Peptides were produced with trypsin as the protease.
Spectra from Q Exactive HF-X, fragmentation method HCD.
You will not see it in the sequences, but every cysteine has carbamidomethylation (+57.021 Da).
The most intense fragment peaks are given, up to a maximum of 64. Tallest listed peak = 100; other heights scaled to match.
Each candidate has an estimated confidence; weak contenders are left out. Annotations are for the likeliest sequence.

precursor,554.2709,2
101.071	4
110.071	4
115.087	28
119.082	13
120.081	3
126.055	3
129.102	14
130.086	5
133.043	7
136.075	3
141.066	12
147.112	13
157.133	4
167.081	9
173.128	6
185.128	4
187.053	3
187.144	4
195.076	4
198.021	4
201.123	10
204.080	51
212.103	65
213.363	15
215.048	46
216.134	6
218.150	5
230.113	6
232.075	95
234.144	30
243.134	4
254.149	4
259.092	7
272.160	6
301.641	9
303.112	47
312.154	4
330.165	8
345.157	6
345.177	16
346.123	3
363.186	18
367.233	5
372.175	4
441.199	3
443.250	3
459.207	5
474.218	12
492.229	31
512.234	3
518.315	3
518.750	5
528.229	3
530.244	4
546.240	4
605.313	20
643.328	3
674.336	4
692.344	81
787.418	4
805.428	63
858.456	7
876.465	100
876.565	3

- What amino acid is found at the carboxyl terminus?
  Lysine [K].

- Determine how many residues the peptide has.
  It contains 10 residues.

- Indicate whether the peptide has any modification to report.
  No, none to report.

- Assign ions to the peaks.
  129.102 y1-H2O, 130.086 y1-NH3, 133.043 Imm-C(cam), 147.112 y1, 157.133 internal AL-CO, 173.128 internal LS-CO, 185.128 internal AL, 201.123 internal LS, 204.080 a2, 216.134 y2-H2O, 232.075 b2, 234.144 y2, 243.134 internal IE, 254.149 internal ALS-H2O, 259.092 internal EE, 272.160 internal ALS, 303.112 b3, 312.154 internal SIE-H2O, 330.165 internal SIE, 345.157 internal CAL, 345.177 y3-H2O, 346.123 internal EES, 363.186 y3, 372.175 internal IEE, 443.250 internal LSIE, 459.207 internal SIEE, 474.218 y4-H2O, 492.229 y4, 518.750 y9^2, 605.313 y5, 674.336 y6-H2O, 692.344 y6, 787.418 y7-H2O, 805.428 y7, 858.456 y8-H2O, 876.465 y8

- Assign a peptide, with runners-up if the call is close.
  ACALSIEESK, 0.99

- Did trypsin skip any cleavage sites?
  It has none.